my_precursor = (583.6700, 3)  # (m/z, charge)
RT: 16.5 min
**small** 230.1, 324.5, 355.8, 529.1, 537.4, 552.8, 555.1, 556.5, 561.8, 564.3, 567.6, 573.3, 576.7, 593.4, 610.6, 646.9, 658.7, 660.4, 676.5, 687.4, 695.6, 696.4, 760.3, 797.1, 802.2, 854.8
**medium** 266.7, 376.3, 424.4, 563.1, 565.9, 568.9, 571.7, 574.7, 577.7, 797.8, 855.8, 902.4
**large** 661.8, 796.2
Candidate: (+229.16)-SLVFPEAEN(+0.98)RK(+229.16)
Confidence: 95%
Competing matches: none found
Modifications: a TMT 6/10/11-plex tag on the N-terminus, deamidation on N9 and a TMT 6/10/11-plex tag on K11
Mass error: +0.4 ppm
Observed mass: 1747.988 Da
Residues whose order the peaks leave open: S1-L2, P5-E6, A7-E8
Matched peaks: 376.3 = y1, 266.7 = y2^2+, 324.5 = y3^2+, 424.4 = y5^2+, 537.4 = y7^2+, 610.6 = y8^2+, 660.4 = y9^2+, 676.5 = b4, 902.4 = b6, 687.4 = b10^2+, 577.7 = precursor-H2O^3+

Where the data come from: This sample is of Mus musculus origin. Recorded for this sample: material: liver; strain: Collaborative Cross inbred strains (mixed); mixed: 10 Collaborative Cross mice of both sexes plus pooled reference channel. Protein digestion was performed with trypsin. How were the spectra acquired? On Orbitrap Fusion Lumos, using CID. MS2 resolution: low (0.5 m/z tolerance).